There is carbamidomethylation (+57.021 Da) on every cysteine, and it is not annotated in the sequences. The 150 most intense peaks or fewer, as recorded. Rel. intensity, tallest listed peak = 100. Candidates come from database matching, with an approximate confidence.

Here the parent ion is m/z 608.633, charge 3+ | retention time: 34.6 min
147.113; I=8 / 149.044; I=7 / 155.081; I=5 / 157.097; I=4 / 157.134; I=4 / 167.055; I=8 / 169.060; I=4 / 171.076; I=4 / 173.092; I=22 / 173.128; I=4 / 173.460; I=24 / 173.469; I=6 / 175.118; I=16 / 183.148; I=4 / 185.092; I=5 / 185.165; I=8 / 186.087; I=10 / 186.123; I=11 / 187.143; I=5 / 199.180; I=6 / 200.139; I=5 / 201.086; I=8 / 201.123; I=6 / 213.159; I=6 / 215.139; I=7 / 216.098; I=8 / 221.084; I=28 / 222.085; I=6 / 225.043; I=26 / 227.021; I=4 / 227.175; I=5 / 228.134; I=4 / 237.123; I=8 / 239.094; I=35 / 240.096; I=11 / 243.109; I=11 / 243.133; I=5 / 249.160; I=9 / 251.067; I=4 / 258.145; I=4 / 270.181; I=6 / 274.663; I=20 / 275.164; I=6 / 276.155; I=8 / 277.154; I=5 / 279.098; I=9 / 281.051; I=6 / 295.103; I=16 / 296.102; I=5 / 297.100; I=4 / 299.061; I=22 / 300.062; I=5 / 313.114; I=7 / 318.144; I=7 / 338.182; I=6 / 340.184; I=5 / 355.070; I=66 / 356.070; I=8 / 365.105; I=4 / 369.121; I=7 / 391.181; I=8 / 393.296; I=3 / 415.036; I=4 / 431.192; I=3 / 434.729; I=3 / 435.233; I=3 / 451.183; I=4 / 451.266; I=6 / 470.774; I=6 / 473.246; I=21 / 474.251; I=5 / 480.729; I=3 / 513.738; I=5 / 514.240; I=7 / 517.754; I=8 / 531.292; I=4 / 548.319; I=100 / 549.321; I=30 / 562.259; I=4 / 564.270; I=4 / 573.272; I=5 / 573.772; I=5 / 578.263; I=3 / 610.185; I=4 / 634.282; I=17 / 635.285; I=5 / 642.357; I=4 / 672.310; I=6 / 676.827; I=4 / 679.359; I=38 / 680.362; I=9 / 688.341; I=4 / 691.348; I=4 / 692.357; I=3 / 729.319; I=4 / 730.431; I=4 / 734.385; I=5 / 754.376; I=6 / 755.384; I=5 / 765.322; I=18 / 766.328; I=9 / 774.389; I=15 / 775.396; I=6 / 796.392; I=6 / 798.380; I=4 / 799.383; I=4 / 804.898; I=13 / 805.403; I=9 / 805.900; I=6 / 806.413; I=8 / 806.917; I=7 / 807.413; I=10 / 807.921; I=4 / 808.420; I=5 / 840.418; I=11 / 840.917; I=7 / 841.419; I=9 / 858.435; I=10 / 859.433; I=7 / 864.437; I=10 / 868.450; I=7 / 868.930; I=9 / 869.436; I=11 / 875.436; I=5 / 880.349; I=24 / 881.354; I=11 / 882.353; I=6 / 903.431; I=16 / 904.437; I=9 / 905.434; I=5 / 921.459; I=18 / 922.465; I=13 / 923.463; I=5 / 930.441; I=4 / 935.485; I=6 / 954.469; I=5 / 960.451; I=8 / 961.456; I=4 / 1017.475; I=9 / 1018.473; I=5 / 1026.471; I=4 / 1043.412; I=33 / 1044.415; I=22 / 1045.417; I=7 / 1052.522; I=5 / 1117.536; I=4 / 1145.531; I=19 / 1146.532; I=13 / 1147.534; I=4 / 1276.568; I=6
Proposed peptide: SGATRPGFEGGQMPLYR
ID confidence: high
Modified residues: none
Formula: C79H122N24O24S
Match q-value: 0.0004
Annotated peaks:
m/z 175.12: y1
m/z 216.10: b3
m/z 243.11: int GGQ
m/z 274.66: y4²⁺
m/z 275.16: y4²⁺ isotope
m/z 338.18: y2
m/z 340.18: y5²⁺
m/z 431.19: int PGFE
m/z 451.27: y3
m/z 473.25: b5
m/z 474.25: b5 isotope
m/z 480.73: b10²⁺
m/z 531.29: y4-NH3
m/z 548.32: y4
m/z 549.32: y4 isotope
m/z 573.27: b12²⁺
m/z 573.77: b12²⁺ isotope
m/z 679.36: y5
m/z 680.36: y5 isotope
m/z 754.38: y13²⁺
m/z 774.39: b8
m/z 775.40: b8 isotope
m/z 796.39: y14-NH3²⁺
m/z 804.90: y14²⁺
m/z 805.40: y14²⁺ isotope
m/z 805.90: y14²⁺ 2nd isotope
m/z 807.41: y6
m/z 808.42: y6 isotope
m/z 840.42: y15²⁺
m/z 840.92: y15²⁺ isotope
m/z 841.42: y15²⁺ 2nd isotope
m/z 864.44: y7
m/z 868.93: y16²⁺
m/z 869.44: y16²⁺ isotope
m/z 875.44: a9
m/z 903.43: b9
m/z 904.44: b9 isotope
m/z 905.43: b9 2nd isotope
m/z 921.46: y8
m/z 922.47: y8 isotope
m/z 923.46: y8 2nd isotope
m/z 960.45: b10
m/z 961.46: b10 isotope
m/z 1017.48: b11
m/z 1018.47: b11 isotope
m/z 1117.54: a12
m/z 1145.53: b12
m/z 1146.53: b12 isotope
m/z 1147.53: b12 2nd isotope
m/z 1276.57: b13

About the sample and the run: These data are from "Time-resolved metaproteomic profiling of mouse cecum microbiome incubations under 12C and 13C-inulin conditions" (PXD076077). Proteins were proteolysed with trypsin. Acquisition details: instrument Orbitrap Fusion, fragmentation HCD.